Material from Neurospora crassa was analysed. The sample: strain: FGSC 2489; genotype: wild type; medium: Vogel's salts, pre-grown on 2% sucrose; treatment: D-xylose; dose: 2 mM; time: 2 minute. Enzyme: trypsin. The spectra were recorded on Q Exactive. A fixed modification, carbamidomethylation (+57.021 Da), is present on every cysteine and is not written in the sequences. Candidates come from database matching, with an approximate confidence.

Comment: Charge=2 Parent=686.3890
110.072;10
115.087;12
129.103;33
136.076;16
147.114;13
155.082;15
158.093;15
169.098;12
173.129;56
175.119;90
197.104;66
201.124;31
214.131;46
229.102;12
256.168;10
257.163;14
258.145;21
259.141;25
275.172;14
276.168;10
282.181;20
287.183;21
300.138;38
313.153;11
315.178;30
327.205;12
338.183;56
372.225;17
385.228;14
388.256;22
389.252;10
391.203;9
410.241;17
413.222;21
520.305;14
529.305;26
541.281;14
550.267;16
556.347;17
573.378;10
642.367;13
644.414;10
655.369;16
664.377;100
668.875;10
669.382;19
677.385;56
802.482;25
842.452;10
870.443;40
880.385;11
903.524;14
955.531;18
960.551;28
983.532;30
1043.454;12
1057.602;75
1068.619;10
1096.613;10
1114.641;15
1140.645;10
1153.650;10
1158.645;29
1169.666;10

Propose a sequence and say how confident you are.
GRTPGTGTAAILTR
Chance of being right: 0.99
Runners-up: n/a

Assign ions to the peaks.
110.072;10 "none"
115.087;12 "none"
129.103;33 "none"
136.076;16 "none"
147.114;13 "none"
155.082;15 "int(PG)"
158.093;15 "y(1)-NH3+"
169.098;12 "none"
173.129;56 "none"
175.119;90 "y(1)+"
197.104;66 "b(2)-NH3+"
201.124;31 "none"
214.131;46 "b(2)+"
229.102;12 "none"
256.168;10 "int(AAI)"
257.163;14 "none"
258.145;21 "none"
259.141;25 "y(2)-NH3+"
275.172;14 "none"
276.168;10 "y(2)+"
282.181;20 "none"
287.183;21 "a(3)+"
300.138;38 "none"
313.153;11 "int(PGTG)"
315.178;30 "b(3)+"
327.205;12 "none"
338.183;56 "none"
372.225;17 "y(3)-NH3+"
385.228;14 "none"
388.256;22 "none"
389.252;10 "y(3)+"
391.203;9 "b(9)-H2O++"
410.241;17 "none"
413.222;21 "none"
520.305;14 "y(11)-H2O++"
529.305;26 "y(11)++"
541.281;14 "none"
550.267;16 "none"
556.347;17 "y(5)-NH3+"
573.378;10 "y(5)+"
642.367;13 "none"
644.414;10 "y(6)+"
655.369;16 "none"
664.377;100 "none"
668.875;10 "none"
669.382;19 "none"
677.385;56 "precursor-H2O++"
802.482;25 "y(8)+"
842.452;10 "a(10)+"
870.443;40 "b(10)+"
880.385;11 "none"
903.524;14 "y(9)+"
955.531;18 "a(11)+"
960.551;28 "y(10)+"
983.532;30 "b(11)+"
1043.454;12 "none"
1057.602;75 "y(11)+"
1068.619;10 "a(12)+"
1096.613;10 "b(12)+"
1114.641;15 "none"
1140.645;10 "y(12)-H2O+"
1153.650;10 "none"
1158.645;29 "y(12)+"
1169.666;10 "none"

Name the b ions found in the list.
b2, b3, b10, b11 and b12.

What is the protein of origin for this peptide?
Proteasome subunit alpha type (pca-4, U9W2Y4), residues 248 to 261.

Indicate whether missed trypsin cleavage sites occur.
Cleavage was missed after R2, for a total of 1.